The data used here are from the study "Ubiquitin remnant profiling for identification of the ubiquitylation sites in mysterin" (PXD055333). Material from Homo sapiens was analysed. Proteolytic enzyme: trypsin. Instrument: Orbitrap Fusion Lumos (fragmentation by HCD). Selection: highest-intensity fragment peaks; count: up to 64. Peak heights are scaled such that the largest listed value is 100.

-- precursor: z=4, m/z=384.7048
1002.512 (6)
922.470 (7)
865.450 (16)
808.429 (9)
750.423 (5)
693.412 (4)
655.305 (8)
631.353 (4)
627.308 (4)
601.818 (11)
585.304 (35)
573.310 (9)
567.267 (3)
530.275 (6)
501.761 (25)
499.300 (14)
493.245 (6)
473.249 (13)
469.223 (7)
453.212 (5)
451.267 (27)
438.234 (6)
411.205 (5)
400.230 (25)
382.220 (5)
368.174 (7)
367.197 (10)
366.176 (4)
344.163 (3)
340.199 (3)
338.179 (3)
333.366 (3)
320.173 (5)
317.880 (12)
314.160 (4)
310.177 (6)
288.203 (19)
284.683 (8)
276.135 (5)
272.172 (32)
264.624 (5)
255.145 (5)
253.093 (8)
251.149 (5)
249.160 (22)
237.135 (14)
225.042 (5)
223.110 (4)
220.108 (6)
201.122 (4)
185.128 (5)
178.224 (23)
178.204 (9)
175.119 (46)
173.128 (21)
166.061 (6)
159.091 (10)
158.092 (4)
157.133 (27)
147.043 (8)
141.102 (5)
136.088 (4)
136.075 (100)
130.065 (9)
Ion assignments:
y1+	175.12
y2+	288.20
y3+	451.27
y4+	693.41
y6+	922.47
y7++	530.28
y1-NH3+	158.09
a2+	249.16
int LHD	366.18
int SLHD	453.21
imm. Y	136.08
Match: YLSLHDNK[+114.0429]YIR
Match confidence: 99%
PTMs: a diglycine remnant of ubiquitin on K8; Theoretical neutral mass: 1534.7892 Da; Cleavages seen: 6 of 10; Neutral mass: 1534.790 Da